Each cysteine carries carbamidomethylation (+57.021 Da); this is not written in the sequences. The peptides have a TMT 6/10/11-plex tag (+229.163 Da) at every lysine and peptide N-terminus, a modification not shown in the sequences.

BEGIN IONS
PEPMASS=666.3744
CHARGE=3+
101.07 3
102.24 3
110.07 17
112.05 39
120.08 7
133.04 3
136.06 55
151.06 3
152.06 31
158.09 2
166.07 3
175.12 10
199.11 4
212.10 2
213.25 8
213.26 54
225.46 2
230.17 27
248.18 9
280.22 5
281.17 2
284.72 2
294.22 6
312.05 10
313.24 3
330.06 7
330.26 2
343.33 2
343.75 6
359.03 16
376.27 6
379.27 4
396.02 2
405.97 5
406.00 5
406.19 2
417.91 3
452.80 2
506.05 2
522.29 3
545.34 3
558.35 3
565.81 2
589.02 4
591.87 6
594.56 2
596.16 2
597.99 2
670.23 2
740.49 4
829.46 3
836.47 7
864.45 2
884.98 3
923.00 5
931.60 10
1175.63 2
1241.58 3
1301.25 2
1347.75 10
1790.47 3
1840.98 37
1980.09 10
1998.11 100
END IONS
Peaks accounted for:
175.12	y1+
294.22	b1++
343.75	b2++
379.27	b3++
931.60	b5+
545.34	b7++
1347.75	b9+
158.09	y1-NH3+
829.46	b12-H2O++
101.07	imm. Q
120.08	imm. F
230.17	cleaved tag
Suggested sequence: KVASSASEELQSFR, 0.90
Modifications: only the fixed ones; Calculated monoisotopic mass: 1996.0995 Da; Bond coverage: 7 of 13; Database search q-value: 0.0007; Taxon: Homo sapiens; Precursor neutral mass: 1996.101 Da

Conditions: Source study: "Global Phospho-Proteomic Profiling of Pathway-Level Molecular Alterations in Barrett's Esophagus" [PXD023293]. The specimen is from Homo sapiens. Recorded for this sample: material: esophageal biopsy; multiplexed: Barrett's esophagus, paired adjacent normal and non-Barrett's control biopsies. Proteins were cut into peptides with trypsin. Data were collected on Q Exactive HF-X. Note that fragments of known charge are reported as if singly charged.